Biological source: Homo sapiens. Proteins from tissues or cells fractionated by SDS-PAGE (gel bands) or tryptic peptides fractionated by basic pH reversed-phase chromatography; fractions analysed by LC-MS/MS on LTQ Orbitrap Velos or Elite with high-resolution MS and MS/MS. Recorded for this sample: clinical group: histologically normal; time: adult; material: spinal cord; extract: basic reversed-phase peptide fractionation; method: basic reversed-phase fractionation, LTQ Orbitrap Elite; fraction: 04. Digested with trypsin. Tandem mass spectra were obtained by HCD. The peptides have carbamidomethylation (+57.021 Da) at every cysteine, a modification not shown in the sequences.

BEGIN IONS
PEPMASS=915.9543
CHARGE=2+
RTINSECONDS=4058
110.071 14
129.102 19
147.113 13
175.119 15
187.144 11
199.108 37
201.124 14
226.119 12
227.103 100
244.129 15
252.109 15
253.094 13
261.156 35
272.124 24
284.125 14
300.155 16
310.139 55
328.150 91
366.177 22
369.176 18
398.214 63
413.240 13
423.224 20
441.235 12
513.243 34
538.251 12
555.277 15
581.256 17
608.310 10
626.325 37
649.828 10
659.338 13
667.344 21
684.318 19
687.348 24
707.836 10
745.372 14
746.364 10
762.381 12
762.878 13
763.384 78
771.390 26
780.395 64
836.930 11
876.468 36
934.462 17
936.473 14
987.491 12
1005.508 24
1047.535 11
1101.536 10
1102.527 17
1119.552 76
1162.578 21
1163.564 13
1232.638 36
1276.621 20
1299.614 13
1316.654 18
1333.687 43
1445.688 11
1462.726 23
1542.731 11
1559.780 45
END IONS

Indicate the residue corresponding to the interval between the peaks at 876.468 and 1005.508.
Between the peaks lies a gap of 129.040, matching glutamate (E), for which the residue mass is 129.043.

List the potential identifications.
(+43.01)-DLPETLNELHLDHNK, probability 99%

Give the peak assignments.
y1 = 147.113 | y2 = 261.156 | y3 = 398.214 | y4 = 513.243 | y5 = 626.325 | y6 = 763.384 | y7 = 876.468 | y8 = 1005.508 | y9 = 1119.552 | y10 = 1232.638 | y11 = 1333.687 | y11^2 = 667.344 | y12 = 1462.726 | y13 = 1559.780 | y13^2 = 780.395 | y14^2 = 836.930 | b2 = 272.124 | b3 = 369.176 | y1-H2O = 129.102 | y5-H2O = 608.310 | y6-H2O = 745.372 | y6-NH3 = 746.364 | y8-H2O = 987.491 | y9-H2O = 1101.536 | y9-NH3 = 1102.527 | y11-NH3 = 1316.654 | y13-H2O^2 = 771.390 | b5-H2O = 581.256 | a2 = 244.129 | internal PE-CO = 199.108 | internal PE = 227.103 | internal HN = 252.109 | internal DH = 253.094 | internal PET-H2O = 310.139 | internal PET = 328.150 | internal HLD = 366.177 | internal LPET = 441.235 | internal PETLN = 555.277 | internal PETLNE = 684.318 | imm(H) = 110.071